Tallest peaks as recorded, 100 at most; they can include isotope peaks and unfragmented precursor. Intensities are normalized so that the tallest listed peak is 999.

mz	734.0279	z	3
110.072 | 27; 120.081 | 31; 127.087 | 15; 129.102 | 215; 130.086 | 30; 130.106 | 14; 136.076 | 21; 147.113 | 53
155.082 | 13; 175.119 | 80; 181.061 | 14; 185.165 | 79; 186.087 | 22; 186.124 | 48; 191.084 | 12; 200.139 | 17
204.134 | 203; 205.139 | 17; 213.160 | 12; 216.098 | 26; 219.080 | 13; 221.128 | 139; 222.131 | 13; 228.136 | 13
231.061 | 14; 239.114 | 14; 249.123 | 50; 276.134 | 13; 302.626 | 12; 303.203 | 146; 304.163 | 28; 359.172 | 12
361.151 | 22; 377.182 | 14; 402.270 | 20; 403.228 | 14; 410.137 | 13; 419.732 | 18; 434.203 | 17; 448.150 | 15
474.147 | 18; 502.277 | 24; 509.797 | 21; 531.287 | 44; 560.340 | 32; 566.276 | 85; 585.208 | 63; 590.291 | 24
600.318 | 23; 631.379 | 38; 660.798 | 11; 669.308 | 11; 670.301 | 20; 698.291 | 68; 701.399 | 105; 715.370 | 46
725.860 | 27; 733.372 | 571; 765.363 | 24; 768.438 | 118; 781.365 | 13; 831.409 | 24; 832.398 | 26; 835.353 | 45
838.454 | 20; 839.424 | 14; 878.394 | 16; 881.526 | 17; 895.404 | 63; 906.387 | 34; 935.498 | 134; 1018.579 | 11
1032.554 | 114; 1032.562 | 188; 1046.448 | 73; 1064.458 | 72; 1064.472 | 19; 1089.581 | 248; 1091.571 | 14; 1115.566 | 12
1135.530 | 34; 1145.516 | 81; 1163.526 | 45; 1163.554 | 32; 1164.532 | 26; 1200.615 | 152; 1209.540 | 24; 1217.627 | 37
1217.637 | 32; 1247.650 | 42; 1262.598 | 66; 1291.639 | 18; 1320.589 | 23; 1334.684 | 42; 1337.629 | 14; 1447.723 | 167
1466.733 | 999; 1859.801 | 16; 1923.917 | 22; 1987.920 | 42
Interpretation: VIKDFM(ox)IQGGDFDKGNGTGGK
Certainty: 0.90
Formula: C95H150N26O32S
Mass error: -0.5 ppm
Intensity explained: 15%
Bond coverage: 8 of 20
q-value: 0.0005
From protein: Peptidyl-prolyl cis-trans isomerase (LOC100840120, I1HN82)
Neutral mass: 2199.062 Da
Order not fixed by the main ion series: V1-I2, D4-M6, G9-K14, G15-G19
Marked peaks: {"120.081": "imm F", "129.102": "y1-H2O", "130.086": "y1-NH3", "130.106": "y1-H2O 13C", "147.113": "y1", "185.165": "a2", "186.124": "y2-H2O", "204.134": "y2", "205.139": "y2 13C", "213.160": "b2", "590.291": "y7", "660.798": "y14-NH3++", "669.308": "y14++", "725.860": "y15++", "1209.540": "y13", "1320.589": "y14-NH3", "1859.801": "y18", "1923.917": "y19-CH4SO", "1987.920": "y19"}

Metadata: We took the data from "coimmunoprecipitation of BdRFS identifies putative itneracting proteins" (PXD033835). The material is from Brachypodium distachyon. Recorded for this sample: material: leaf; health: healthy; extract: co-immunoprecipitation eluate, in-gel trypsin digest. Proteins were digested with trypsin. The instrument in this experiment was Q Exactive HF. The peak lists were processed by MaxQuant, which moves fragments of known charge to their 1+ m/z.